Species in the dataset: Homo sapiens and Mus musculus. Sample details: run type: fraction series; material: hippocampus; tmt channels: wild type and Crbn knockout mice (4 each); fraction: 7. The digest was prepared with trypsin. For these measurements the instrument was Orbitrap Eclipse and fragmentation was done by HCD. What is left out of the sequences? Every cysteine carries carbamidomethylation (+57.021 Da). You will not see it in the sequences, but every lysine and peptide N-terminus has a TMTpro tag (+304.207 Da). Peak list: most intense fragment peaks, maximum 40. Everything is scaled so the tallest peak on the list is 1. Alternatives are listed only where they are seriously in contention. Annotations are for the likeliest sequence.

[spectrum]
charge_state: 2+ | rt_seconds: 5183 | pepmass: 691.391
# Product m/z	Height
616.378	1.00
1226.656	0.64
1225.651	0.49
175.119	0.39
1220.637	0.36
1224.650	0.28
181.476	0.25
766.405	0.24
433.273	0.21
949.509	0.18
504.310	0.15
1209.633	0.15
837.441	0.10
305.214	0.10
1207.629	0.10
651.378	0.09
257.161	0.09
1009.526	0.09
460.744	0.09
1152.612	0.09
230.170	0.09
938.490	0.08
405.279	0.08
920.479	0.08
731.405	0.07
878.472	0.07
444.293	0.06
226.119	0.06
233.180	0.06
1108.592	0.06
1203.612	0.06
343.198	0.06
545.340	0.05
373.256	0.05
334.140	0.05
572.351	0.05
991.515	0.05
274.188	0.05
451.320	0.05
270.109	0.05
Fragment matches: 175.119 y1+ +R, 274.188 y2+ +V, 373.256 y3+ +V, 444.293 y4+ +A, 545.340 y5+ +T, 616.378 y6+ +A, 731.405 y7+ +N(deam), 878.472 y8+ +F, 949.509 y9+ +A, 433.273 b1+ +Q, 504.310 b2+ +A, 651.378 b3+ +F, 766.405 b4+ +N(deam), 837.441 b5+ +A, 938.490 b6+ +T, 1009.526 b7+ +A, 1108.592 b8+ +V, 257.161 y2-NH3+, 920.479 b6-H2O+, 991.515 b7-H2O+, 405.279 a1+, 334.140 int AFN(deam), 343.198 int ATAV, 305.214 cleaved tag
Likeliest peptide: QAFN(deam)ATAVVR
Match confidence: 99%
PTMs: deamidation on N4; Elemental formula: C55[13C]7H101N15[15N]2O18; Backbone bonds with an ion: 9 of 9